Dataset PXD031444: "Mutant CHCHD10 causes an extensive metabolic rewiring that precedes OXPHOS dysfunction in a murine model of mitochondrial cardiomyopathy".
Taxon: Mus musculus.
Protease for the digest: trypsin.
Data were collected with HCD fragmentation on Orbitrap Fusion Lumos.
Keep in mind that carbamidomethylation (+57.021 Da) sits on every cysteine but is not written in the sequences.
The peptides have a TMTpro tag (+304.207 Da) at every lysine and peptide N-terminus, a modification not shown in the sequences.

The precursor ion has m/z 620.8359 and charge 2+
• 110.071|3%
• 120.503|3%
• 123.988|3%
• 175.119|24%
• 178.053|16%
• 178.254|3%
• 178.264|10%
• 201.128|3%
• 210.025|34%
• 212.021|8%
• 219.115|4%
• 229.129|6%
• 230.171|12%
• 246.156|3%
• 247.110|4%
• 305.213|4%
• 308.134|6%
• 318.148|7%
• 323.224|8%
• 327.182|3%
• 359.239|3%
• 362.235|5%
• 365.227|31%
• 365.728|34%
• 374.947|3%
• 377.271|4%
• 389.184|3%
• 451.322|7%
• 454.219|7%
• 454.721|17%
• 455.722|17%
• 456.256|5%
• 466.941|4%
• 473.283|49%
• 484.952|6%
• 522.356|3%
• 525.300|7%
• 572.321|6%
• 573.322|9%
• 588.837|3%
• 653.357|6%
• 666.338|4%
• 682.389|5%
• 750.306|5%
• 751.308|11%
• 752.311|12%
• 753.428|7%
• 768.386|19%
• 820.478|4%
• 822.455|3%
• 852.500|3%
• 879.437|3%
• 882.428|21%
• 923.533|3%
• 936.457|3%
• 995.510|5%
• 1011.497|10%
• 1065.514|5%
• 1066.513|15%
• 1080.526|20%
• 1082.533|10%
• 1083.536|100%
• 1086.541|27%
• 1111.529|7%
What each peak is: 175.119 is y1 +R; 246.156 is y2 +A; 359.239 is y3 +I; 473.283 is y4 +N; 879.437 is y7 +YQD; 362.235 is b1 +G; 525.300 is b2 +Y; 653.357 is b3 +Q; 768.386 is b4 +D; 882.428 is b5 +N; 995.510 is b6 +I; 229.129 is y2-NH3; 456.256 is y4-NH3; 305.213 is tag ion
Top hit: GYQDNIAR
Estimated confidence: 0.99
Not ruled out: none
Molecular formula: C47[13C]7H86N14[15N]2O17
Monoisotopic mass: 1239.6532 Da
Mass error: +3.2 ppm
Share of listed intensity explained: 23%
Cleavages seen: 7 of 7
Protein match: Desmin (Des, P31001)
Location: 361-368
Termini: one end was not made by the enzyme